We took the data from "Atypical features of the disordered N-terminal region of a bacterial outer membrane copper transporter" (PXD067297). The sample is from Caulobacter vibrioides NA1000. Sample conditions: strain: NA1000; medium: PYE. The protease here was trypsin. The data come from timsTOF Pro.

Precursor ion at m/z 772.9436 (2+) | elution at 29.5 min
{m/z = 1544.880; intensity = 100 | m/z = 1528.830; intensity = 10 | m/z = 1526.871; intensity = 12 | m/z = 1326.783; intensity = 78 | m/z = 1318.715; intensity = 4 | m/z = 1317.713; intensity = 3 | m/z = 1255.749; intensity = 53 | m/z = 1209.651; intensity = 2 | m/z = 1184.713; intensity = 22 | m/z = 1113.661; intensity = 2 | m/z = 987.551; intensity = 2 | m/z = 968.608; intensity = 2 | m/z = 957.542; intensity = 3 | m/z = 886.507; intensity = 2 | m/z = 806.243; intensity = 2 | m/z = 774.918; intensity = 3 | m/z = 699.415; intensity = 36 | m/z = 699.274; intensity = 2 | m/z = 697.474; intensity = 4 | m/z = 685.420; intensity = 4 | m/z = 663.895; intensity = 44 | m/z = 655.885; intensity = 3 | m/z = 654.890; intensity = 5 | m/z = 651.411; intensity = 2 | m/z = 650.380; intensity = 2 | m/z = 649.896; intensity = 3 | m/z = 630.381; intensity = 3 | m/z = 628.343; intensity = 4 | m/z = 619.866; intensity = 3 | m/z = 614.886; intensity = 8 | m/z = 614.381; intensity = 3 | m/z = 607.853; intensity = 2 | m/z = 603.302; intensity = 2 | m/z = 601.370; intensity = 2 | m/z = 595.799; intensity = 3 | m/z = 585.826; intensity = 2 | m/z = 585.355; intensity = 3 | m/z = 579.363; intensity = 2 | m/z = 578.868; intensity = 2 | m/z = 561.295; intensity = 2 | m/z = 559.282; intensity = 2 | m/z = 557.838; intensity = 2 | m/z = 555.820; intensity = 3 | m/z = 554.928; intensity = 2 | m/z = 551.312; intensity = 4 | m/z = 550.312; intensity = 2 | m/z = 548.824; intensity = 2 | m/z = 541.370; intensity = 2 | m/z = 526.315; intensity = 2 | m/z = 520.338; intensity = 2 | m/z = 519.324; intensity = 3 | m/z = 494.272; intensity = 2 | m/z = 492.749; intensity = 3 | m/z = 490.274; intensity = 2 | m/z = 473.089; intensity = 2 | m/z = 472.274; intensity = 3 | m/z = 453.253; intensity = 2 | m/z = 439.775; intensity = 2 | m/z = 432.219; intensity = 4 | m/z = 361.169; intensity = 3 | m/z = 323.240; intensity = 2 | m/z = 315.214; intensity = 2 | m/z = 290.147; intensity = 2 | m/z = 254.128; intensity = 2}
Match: KVITVRPTAFAAAAE (confidence 0.99)
Elemental formula: C70H117N19O20
Mass error: +0.3 ppm
Matched intensity: 73%
Bonds covered: 7 of 14
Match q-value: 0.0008
Source protein: Electron transfer flavoprotein subunit alpha (CCNA_00763, A0A0H3C7R1)
Organism: Caulobacter vibrioides
Observed mass: 1543.873 Da
Cleavage: one end was not made by the enzyme
Peak assignments:
{m/z = 1544.880; intensity = 100; label = p | m/z = 1528.830; intensity = 10; label = ? | m/z = 1526.871; intensity = 12; label = ? | m/z = 1326.783; intensity = 78; label = b13 | m/z = 1318.715; intensity = 4; label = y13 iso1 | m/z = 1317.713; intensity = 3; label = y13 | m/z = 1255.749; intensity = 53; label = b12 | m/z = 1209.651; intensity = 2; label = ? | m/z = 1184.713; intensity = 22; label = b11 | m/z = 1113.661; intensity = 2; label = ? | m/z = 987.551; intensity = 2; label = ? | m/z = 968.608; intensity = 2; label = ? | m/z = 957.542; intensity = 3; label = ? | m/z = 886.507; intensity = 2; label = ? | m/z = 806.243; intensity = 2; label = ? | m/z = 774.918; intensity = 3; label = ? | m/z = 699.415; intensity = 36; label = b14^2 | m/z = 699.274; intensity = 2; label = ? | m/z = 697.474; intensity = 4; label = b6 | m/z = 685.420; intensity = 4; label = ? | m/z = 663.895; intensity = 44; label = b13^2 | m/z = 655.885; intensity = 3; label = ? | m/z = 654.890; intensity = 5; label = b13-18^2 | m/z = 651.411; intensity = 2; label = ? | m/z = 650.380; intensity = 2; label = ? | m/z = 649.896; intensity = 3; label = ? | m/z = 630.381; intensity = 3; label = ? | m/z = 628.343; intensity = 4; label = ? | m/z = 619.866; intensity = 3; label = b12-17^2 | m/z = 614.886; intensity = 8; label = ? | m/z = 614.381; intensity = 3; label = ? | m/z = 607.853; intensity = 2; label = ? | m/z = 603.302; intensity = 2; label = ? | m/z = 601.370; intensity = 2; label = ? | m/z = 595.799; intensity = 3; label = ? | m/z = 585.826; intensity = 2; label = ? | m/z = 585.355; intensity = 3; label = ? | m/z = 579.363; intensity = 2; label = ? | m/z = 578.868; intensity = 2; label = ? | m/z = 561.295; intensity = 2; label = ? | m/z = 559.282; intensity = 2; label = internal PTAFAA | m/z = 557.838; intensity = 2; label = ? | m/z = 555.820; intensity = 3; label = ? | m/z = 554.928; intensity = 2; label = ? | m/z = 551.312; intensity = 4; label = ? | m/z = 550.312; intensity = 2; label = ? | m/z = 548.824; intensity = 2; label = b10-17^2 | m/z = 541.370; intensity = 2; label = b5 | m/z = 526.315; intensity = 2; label = ? | m/z = 520.338; intensity = 2; label = ? | m/z = 519.324; intensity = 3; label = ? | m/z = 494.272; intensity = 2; label = ? | m/z = 492.749; intensity = 3; label = ? | m/z = 490.274; intensity = 2; label = ? | m/z = 473.089; intensity = 2; label = ? | m/z = 472.274; intensity = 3; label = ? | m/z = 453.253; intensity = 2; label = ? | m/z = 439.775; intensity = 2; label = b8-17^2 | m/z = 432.219; intensity = 4; label = ? | m/z = 361.169; intensity = 3; label = y4 | m/z = 323.240; intensity = 2; label = b3-18 | m/z = 315.214; intensity = 2; label = ? | m/z = 290.147; intensity = 2; label = internal AFA | m/z = 254.128; intensity = 2; label = ?}